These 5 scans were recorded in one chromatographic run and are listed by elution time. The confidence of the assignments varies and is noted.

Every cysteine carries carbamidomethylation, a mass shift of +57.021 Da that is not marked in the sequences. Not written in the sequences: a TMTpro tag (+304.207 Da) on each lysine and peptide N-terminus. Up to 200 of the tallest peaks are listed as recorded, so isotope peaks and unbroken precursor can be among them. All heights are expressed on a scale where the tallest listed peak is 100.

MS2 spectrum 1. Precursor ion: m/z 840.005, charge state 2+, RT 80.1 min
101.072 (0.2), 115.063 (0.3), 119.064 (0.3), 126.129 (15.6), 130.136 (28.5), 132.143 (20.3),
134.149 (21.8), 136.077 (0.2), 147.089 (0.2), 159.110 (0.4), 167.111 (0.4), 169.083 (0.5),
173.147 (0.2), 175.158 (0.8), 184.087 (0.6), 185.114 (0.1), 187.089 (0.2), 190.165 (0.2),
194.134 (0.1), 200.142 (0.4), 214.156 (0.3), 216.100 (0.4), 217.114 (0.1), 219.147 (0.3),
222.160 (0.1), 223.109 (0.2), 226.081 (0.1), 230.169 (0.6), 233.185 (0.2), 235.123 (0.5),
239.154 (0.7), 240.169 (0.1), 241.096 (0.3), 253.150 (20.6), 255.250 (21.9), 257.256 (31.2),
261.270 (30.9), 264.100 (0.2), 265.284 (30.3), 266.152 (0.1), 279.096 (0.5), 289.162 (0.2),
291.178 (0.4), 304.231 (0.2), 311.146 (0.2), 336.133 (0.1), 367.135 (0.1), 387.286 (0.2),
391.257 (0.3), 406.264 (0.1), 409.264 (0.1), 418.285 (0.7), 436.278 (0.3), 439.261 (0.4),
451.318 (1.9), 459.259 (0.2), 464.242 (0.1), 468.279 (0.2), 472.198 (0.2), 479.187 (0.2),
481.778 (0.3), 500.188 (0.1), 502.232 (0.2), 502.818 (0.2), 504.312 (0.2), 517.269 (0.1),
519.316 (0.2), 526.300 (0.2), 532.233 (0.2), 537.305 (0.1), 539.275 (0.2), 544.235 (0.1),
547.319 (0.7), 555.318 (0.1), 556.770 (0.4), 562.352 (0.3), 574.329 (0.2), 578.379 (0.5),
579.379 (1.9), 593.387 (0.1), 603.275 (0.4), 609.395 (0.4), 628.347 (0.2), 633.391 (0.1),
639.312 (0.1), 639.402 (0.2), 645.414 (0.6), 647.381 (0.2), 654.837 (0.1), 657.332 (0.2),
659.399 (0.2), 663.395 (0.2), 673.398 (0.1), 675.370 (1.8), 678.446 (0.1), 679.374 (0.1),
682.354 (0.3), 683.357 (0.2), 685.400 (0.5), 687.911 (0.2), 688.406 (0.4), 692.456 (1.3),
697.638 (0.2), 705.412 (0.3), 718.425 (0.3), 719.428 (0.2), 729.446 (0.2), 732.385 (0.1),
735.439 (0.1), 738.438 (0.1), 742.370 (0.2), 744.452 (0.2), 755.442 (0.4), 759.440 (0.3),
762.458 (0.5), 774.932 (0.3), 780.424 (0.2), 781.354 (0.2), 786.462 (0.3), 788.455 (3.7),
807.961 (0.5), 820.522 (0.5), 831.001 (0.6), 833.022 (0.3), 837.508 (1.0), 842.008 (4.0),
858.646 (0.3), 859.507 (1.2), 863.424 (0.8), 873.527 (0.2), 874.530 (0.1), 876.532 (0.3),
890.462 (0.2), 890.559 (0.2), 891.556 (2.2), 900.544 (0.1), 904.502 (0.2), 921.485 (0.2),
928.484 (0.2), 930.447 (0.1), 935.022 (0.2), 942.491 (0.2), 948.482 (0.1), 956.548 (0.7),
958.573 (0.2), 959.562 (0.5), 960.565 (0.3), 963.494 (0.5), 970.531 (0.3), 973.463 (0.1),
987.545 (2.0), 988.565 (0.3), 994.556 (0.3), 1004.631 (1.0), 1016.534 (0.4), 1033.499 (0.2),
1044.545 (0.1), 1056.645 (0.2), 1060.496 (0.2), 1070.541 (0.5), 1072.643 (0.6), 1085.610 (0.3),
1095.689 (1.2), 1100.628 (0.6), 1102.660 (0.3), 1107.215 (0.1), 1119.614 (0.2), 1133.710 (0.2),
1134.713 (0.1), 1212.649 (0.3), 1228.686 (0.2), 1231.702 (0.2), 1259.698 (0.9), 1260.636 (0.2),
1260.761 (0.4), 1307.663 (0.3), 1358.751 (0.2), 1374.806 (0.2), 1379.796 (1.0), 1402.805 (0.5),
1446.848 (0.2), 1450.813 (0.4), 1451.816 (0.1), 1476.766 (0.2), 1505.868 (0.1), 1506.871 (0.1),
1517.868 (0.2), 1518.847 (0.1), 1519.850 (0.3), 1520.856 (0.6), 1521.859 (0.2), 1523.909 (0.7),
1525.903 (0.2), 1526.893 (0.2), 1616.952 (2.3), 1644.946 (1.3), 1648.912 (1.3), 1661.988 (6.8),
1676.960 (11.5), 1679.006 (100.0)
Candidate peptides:
  NQQLAQLQK 0.90
Cleavages seen: 8 of 8
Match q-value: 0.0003
Peak labels: 101.072 is imm. Q, 126.129 is reporter, 130.136 is reporter, 132.143 is reporter, 134.149 is reporter, 391.257 is a(1), 451.318 is y(1), 502.818 is y(6)(2+), 519.316 is a(2), 547.319 is b(2), 562.352 is y(2)-NH3, 579.379 is y(2), 647.381 is a(3), 675.370 is b(3), 692.456 is y(3), 788.455 is b(4), 820.522 is y(4), 831.001 is p-H2O(2+), 859.507 is b(5), 891.556 is y(5), 970.531 is b(6)-NH3, 987.545 is b(6), 1004.631 is y(6), 1072.643 is a(7), 1100.628 is b(7), 1228.686 is b(8), 1260.761 is y(8), 1679.006 is p

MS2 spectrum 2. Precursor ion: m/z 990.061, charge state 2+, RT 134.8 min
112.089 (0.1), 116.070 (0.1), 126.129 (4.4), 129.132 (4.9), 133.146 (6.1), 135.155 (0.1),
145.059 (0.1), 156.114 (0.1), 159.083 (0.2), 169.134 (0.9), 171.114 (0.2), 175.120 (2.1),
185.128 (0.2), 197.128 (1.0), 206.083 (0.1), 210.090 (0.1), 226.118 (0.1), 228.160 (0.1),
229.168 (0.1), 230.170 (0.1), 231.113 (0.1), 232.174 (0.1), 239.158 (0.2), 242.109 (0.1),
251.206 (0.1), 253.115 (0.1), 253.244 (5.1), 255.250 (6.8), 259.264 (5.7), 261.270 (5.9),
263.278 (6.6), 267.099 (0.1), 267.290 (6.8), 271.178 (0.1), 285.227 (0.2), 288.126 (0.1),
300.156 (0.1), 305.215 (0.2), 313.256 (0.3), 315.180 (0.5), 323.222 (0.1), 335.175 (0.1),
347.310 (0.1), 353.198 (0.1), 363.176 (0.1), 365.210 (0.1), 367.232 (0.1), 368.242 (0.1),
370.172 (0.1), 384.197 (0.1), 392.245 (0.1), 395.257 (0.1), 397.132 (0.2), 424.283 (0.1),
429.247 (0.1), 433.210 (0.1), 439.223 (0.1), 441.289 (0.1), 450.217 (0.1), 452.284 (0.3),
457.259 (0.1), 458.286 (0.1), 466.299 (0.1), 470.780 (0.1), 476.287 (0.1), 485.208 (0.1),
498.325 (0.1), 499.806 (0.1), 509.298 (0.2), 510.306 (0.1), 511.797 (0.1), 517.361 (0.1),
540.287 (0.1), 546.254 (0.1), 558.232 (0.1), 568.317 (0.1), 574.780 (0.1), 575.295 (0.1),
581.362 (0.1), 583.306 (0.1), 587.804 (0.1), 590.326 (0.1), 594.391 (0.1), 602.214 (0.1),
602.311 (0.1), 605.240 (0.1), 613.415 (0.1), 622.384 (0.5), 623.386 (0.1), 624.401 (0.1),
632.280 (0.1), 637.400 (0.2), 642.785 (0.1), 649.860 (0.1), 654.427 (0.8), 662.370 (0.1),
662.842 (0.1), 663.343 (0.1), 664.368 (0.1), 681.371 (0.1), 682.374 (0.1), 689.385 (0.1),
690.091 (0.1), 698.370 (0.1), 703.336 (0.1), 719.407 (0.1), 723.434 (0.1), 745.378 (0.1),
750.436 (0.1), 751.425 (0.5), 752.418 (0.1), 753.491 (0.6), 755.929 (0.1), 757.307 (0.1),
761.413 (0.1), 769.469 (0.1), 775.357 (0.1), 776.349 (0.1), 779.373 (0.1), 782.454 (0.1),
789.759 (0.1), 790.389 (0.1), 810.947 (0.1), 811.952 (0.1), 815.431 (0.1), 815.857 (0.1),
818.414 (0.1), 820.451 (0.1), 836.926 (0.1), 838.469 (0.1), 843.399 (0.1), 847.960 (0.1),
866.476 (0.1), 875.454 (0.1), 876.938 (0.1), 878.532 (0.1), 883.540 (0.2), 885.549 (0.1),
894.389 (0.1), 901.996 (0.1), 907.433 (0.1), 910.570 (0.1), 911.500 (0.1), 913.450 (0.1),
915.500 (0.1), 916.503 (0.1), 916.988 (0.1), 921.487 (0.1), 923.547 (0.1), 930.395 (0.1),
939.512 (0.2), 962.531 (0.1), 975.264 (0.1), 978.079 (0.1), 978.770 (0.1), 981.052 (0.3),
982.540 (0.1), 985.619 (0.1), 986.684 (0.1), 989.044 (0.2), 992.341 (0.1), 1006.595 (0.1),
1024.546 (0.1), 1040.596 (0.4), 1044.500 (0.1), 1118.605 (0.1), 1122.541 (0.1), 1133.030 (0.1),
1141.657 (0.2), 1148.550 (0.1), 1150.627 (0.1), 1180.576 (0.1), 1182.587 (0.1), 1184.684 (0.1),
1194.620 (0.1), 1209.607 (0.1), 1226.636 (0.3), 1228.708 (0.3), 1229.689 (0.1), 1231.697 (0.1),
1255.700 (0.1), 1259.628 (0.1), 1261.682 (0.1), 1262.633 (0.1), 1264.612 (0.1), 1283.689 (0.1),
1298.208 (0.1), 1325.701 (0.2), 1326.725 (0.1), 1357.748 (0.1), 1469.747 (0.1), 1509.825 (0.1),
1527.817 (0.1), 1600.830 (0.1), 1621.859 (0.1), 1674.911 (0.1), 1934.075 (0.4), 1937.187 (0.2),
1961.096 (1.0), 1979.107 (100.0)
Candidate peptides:
  FGLESTTGEVPVVAIR 0.60
  none of these 0.40
Peak labels: 126.129 is reporter, 129.132 is reporter, 133.146 is reporter, 135.155 is reporter, 175.120 is y(1), 271.178 is y(2)-NH3, 305.215 is intact tag, 424.283 is a(1), 441.289 is y(4)-NH3, 452.284 is b(1), 509.298 is b(2), 510.306 is b(2)+i, 511.797 is y(10)-H2O(2+), 594.391 is a(3), 622.384 is b(3), 623.386 is b(3)+i, 637.400 is y(6)-NH3, 654.427 is y(6), 723.434 is a(4), 751.425 is b(4), 753.491 is y(7), 820.451 is b(5)-H2O, 838.469 is b(5), 921.487 is b(6)-H2O, 939.512 is b(6), 981.052 is p-H2O(2+), 1040.596 is y(10), 1141.657 is y(11), 1226.636 is b(9), 1228.708 is y(12), 1325.701 is b(10), 1357.748 is y(13), 1509.825 is y(15)-H2O, 1527.817 is y(15), 1979.107 is p

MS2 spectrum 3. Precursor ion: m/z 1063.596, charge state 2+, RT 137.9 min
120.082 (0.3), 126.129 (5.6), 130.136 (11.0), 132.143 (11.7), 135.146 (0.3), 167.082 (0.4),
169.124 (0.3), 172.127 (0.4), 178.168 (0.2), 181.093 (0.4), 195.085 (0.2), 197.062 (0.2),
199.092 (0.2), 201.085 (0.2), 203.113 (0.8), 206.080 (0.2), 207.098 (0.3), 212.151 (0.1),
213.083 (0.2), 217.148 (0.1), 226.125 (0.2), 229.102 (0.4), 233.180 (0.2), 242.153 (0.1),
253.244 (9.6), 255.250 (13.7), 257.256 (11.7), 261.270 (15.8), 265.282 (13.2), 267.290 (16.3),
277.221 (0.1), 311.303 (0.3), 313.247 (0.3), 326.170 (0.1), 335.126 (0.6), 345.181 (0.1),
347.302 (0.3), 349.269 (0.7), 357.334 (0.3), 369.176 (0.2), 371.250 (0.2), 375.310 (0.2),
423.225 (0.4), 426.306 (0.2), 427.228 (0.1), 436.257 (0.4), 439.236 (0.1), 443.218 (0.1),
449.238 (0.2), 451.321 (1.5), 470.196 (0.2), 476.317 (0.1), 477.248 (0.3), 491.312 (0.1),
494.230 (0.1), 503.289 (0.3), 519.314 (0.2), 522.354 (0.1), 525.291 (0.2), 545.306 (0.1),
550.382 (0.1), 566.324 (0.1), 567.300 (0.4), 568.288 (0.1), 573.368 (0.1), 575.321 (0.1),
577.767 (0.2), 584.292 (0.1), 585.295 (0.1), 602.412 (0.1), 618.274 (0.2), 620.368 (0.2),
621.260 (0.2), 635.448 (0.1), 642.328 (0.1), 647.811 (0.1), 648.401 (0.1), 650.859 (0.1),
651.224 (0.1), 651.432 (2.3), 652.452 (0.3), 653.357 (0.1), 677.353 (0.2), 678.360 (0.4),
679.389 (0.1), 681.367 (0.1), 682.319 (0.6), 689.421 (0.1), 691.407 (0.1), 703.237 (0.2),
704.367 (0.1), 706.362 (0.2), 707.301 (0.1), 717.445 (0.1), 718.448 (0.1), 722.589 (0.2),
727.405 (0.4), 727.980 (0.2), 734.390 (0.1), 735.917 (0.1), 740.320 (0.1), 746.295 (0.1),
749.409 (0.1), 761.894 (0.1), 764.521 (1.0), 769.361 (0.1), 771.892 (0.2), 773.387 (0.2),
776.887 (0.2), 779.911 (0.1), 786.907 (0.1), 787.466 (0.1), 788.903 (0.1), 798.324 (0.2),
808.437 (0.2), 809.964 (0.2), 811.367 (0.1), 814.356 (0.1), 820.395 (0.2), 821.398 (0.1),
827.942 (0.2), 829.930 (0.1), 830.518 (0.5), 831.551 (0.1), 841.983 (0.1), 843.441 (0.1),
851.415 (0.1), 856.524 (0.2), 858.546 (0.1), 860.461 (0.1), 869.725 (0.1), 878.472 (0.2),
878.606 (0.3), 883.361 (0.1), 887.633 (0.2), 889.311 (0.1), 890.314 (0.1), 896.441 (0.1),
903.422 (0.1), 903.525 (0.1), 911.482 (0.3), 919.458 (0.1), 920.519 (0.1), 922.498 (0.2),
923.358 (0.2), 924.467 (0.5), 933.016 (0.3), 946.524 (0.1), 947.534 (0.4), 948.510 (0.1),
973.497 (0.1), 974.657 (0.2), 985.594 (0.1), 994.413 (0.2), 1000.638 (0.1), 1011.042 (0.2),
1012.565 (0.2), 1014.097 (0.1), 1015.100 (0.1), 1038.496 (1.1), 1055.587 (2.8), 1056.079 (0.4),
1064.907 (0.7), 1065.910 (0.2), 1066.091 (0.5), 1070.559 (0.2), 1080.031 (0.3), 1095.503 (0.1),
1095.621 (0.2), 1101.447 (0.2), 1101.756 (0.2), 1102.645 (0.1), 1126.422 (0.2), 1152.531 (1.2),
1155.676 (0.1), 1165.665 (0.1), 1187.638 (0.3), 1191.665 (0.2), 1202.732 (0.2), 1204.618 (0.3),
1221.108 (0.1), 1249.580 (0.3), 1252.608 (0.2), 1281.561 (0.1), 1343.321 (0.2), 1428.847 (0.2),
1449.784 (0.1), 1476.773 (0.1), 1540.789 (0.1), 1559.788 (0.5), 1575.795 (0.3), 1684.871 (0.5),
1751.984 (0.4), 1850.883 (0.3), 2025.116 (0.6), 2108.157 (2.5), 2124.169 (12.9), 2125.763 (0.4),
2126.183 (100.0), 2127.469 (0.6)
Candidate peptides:
  MMDEINNPIITVK 0.90
Cleavages seen: 12 of 12
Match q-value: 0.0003
Protein match: Cytochrome c oxidase subunit 2 (COX2, Q8WBA9)
Residues: 86-98
Peak labels: 126.129 is reporter, 130.136 is reporter, 132.143 is reporter, 135.146 is reporter, 436.257 is b(1), 451.321 is y(1), 550.382 is y(2), 567.300 is b(2), 651.432 is y(3), 682.319 is b(3), 764.521 is y(4), 811.367 is b(4), 924.467 is b(5), 974.657 is y(6), 1038.496 is b(6), 1152.531 is b(7), 1202.732 is y(8), 1249.580 is b(8), 1559.788 is b(11)-NH3, 2126.183 is p

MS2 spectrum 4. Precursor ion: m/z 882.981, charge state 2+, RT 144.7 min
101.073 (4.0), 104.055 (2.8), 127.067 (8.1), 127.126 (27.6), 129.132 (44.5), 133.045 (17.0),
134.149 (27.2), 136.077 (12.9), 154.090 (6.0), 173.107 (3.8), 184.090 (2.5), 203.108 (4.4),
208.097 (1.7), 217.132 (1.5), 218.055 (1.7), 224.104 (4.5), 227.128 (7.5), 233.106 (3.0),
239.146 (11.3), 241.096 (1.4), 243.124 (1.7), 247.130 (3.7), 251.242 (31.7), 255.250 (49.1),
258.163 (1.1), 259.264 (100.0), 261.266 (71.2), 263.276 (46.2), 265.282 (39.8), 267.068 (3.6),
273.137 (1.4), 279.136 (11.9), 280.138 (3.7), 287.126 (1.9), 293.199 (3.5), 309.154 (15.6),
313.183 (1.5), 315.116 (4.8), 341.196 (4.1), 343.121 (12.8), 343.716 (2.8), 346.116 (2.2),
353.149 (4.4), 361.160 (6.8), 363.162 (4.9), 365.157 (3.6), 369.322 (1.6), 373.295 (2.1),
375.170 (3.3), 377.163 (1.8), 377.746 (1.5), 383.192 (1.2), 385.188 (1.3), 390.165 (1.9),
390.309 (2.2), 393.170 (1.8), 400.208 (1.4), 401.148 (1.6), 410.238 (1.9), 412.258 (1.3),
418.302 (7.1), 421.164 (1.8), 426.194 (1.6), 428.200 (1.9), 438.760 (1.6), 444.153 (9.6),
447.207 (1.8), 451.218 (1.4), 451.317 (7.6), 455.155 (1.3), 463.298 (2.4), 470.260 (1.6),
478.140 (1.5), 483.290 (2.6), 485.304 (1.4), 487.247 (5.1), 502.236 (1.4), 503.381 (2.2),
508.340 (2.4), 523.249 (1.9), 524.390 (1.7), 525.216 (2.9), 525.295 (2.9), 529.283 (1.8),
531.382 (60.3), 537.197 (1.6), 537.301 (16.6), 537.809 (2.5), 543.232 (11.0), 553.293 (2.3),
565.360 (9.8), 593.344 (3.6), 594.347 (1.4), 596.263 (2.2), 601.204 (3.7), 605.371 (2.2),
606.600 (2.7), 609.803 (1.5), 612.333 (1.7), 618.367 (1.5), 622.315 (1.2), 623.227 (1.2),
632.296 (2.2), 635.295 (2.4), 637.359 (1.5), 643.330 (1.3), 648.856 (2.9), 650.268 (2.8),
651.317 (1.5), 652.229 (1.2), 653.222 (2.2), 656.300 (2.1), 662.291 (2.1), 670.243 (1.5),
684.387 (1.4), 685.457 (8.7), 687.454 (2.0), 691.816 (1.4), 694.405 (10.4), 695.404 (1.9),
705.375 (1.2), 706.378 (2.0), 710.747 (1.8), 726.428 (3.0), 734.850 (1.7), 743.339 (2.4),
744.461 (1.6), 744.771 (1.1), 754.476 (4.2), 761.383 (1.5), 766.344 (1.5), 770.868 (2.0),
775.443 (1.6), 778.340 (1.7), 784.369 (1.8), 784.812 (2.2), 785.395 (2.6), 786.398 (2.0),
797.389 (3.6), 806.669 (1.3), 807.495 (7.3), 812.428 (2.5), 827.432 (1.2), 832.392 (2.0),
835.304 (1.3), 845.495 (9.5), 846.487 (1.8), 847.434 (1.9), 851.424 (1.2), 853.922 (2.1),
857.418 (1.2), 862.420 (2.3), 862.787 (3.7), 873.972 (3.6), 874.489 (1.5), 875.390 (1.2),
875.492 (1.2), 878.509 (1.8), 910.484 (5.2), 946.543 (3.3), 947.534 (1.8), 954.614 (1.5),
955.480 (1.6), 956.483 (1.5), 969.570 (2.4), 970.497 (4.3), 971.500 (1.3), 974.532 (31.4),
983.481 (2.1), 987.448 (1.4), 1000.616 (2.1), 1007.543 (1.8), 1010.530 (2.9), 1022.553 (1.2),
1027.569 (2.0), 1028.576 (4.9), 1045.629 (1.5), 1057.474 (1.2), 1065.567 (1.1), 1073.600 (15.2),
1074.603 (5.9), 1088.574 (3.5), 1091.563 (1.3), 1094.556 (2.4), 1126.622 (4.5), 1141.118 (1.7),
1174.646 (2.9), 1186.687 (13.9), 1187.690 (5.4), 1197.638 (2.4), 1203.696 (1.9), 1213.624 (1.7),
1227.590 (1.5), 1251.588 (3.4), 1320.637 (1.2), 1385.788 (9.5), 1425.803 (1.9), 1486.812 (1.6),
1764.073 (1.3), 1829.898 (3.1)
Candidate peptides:
  LIPGCEVIQATPY 0.99
Cleavages seen: 10 of 12
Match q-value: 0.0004
Peak labels: 127.126 is reporter, 129.132 is reporter, 133.045 is imm. C(cam), 134.149 is reporter, 136.077 is imm. Y, 279.136 is y(2), 280.138 is y(2)+i, 315.116 is int. PGC, 390.309 is a(1), 412.258 is int. VIQA, 418.302 is b(1), 428.200 is int. IPGC, 444.153 is int. PGCE, 451.218 is y(4), 470.260 is int. EVIQ, 502.236 is int. CEVI, 503.381 is a(2), 531.382 is b(2), 685.457 is b(4), 845.495 is b(5), 873.972 is p-H2O(2+), 946.543 is a(6), 974.532 is b(6), 1073.600 is b(7), 1074.603 is b(7)+i, 1186.687 is b(8), 1187.690 is b(8)+i, 1385.788 is b(10), 1486.812 is b(11)

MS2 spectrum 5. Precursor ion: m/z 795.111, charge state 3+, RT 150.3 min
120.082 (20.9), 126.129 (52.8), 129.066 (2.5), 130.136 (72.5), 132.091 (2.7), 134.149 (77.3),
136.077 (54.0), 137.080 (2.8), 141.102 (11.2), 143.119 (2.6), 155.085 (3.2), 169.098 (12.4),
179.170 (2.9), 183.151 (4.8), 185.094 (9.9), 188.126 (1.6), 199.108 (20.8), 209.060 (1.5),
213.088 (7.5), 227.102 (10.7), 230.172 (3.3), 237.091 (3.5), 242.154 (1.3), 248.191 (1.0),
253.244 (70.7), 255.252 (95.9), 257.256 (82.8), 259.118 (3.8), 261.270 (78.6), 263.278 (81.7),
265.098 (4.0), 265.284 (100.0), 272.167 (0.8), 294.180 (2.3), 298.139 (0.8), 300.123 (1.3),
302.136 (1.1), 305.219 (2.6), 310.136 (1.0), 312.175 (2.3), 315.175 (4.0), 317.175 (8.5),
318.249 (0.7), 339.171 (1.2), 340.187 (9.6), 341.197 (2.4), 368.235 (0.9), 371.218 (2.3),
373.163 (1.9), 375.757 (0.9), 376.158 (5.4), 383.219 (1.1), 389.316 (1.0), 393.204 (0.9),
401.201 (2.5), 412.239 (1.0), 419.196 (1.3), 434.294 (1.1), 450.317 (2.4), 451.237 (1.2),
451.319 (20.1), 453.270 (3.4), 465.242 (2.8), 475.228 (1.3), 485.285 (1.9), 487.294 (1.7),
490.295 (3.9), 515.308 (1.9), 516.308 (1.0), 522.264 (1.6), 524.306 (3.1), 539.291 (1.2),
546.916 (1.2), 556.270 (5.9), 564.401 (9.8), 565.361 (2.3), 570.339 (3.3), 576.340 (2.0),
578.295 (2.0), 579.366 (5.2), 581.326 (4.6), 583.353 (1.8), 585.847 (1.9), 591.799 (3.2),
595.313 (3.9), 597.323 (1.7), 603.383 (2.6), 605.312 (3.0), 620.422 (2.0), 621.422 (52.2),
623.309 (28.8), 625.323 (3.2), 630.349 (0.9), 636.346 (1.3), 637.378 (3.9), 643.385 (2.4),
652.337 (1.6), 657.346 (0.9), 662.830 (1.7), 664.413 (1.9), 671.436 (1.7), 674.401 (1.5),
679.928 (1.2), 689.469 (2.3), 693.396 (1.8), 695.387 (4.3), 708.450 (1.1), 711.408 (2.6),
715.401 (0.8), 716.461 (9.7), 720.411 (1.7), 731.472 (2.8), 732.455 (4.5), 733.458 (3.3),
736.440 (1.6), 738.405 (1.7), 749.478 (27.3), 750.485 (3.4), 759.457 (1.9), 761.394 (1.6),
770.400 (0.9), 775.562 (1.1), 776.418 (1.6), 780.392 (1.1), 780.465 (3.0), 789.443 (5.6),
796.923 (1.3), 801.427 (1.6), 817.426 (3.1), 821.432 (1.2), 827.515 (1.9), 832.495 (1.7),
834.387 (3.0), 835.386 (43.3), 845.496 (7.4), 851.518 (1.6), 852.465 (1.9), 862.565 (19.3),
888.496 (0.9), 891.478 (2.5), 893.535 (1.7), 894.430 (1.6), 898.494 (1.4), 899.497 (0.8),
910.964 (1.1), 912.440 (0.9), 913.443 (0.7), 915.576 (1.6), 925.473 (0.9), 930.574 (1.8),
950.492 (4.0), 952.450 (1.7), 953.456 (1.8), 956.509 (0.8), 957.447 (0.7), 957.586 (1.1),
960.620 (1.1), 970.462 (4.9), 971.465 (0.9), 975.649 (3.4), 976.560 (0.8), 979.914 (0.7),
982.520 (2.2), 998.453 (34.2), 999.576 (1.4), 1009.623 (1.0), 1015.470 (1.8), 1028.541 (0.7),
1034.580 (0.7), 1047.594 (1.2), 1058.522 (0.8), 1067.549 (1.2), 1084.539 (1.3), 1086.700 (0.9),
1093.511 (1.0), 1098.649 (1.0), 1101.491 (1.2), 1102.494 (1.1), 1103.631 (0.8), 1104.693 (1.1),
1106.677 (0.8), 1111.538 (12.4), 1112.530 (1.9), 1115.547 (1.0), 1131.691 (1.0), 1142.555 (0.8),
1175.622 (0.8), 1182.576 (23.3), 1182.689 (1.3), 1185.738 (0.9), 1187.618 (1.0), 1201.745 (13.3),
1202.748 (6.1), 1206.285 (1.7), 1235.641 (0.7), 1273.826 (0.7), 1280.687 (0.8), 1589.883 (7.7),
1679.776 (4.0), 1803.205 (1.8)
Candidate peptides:
  CGTPDYIAPEILQGLK 0.99
Cleavages seen: 14 of 15
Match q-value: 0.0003
Peak labels: 126.129 is reporter, 130.136 is reporter, 134.149 is reporter, 136.077 is imm. Y, 137.080 is imm. Y+i, 298.139 is int. APE, 340.187 is int. PEI, 434.294 is y(1)-NH3, 451.319 is y(1), 453.270 is int. PEIL, 465.242 is b(1), 522.264 is b(2), 564.401 is y(2), 581.326 is int. PEILQ, 595.313 is a(3), 621.422 is y(3), 623.309 is b(3), 731.472 is y(4)-H2O, 732.455 is y(4)-NH3, 733.458 is y(4)-NH3+i, 749.478 is y(4), 750.485 is y(4)+i, 789.443 is p-NH3(3+), 835.386 is b(5), 862.565 is y(5), 970.462 is a(6), 971.465 is a(6)+i, 975.649 is y(6), 998.453 is b(6), 1093.511 is b(7)-H2O, 1104.693 is y(7), 1111.538 is b(7), 1182.576 is b(8), 1201.745 is y(8), 1202.748 is y(8)+i

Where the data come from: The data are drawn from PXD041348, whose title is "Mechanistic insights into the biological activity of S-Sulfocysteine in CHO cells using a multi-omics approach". Origin (species): Cricetulus griseus. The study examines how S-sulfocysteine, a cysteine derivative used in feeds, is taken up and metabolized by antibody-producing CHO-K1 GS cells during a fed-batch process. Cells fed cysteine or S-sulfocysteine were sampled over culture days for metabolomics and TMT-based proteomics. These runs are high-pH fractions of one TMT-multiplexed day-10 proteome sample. Sample details: run type: fraction series; strain: CHO-K1 GS; material: cells; extract: tryptic peptides, high pH reversed-phase fraction; fraction: fraction 3. Proteolysis was carried out with trypsin. Instrument used: timsTOF Pro.